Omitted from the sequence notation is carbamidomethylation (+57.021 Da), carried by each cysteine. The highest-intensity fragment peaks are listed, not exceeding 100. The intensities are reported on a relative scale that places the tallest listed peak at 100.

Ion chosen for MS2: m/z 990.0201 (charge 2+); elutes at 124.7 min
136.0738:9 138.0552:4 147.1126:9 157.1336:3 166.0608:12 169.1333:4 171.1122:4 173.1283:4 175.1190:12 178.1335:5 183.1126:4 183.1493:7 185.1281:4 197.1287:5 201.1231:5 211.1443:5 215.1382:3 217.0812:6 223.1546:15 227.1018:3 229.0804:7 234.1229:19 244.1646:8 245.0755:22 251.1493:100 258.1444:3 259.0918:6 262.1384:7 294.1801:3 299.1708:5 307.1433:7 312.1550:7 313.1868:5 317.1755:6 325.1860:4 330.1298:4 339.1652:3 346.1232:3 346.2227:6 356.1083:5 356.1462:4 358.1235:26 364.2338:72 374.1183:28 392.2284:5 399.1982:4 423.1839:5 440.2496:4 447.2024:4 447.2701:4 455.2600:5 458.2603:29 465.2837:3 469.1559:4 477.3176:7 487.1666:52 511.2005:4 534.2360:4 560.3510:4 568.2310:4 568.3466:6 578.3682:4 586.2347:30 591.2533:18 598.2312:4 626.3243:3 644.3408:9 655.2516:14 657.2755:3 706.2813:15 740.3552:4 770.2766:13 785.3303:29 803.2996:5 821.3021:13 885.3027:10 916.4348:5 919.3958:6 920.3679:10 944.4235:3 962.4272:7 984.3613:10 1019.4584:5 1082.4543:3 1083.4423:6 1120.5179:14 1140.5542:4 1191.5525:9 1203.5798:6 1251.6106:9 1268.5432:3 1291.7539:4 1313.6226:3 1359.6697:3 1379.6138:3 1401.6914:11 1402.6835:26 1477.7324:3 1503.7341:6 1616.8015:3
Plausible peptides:
  LHIITPIAGTGTCWPVDK (secure, 99%)
PTMs: only the fixed ones
Elemental formula: C90H143N23O25S
Precursor mass error: -4.5 ppm
Explained intensity: 34%
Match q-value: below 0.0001
Fragment assignments: 147.11: y1 | 262.14: y2 | 458.26: y4 | 644.34: y5 | 962.43: y8 | 1120.52: y10 | 1191.55: y11 | 1401.69: y13 | 251.15: b2 | 364.23: b3 | 477.32: b4 | 578.37: b5 | 440.25: y4-H2O | 626.32: y5-H2O | 944.42: y8-H2O | 346.22: b3-H2O | 560.35: b5-H2O | 223.15: a2 | 312.16: int. PVD | 465.28: int. HIIT

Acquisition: The origin of the sample is Schistosoma mansoni. Conditions of this sample: material: male posterior third (back end); time: adult, 45 days after mouse infection; sex: male. enzyme=trypsin.